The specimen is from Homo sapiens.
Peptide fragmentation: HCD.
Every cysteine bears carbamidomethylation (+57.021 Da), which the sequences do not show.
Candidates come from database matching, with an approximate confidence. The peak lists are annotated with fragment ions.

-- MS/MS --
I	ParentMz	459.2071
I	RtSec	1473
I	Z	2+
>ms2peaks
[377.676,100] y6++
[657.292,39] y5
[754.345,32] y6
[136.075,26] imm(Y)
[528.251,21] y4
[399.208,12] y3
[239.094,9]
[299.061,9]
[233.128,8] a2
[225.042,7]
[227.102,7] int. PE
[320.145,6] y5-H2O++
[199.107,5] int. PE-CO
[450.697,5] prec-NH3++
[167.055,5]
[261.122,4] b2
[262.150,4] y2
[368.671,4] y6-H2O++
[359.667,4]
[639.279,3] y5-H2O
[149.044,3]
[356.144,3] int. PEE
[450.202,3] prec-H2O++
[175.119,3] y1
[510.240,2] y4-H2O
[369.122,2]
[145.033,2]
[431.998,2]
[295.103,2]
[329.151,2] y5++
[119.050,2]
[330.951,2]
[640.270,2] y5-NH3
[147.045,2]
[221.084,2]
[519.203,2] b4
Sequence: YPEEHSR [firm, 99%]
Modifications: none
Calculated mass: 916.4039 Da
Share of listed intensity explained: 85%
Protein: Arginine/serine-rich protein 1 (RSRP1, Q9BUV0)
Observed mass: 916.400 Da
Order taken from the database: none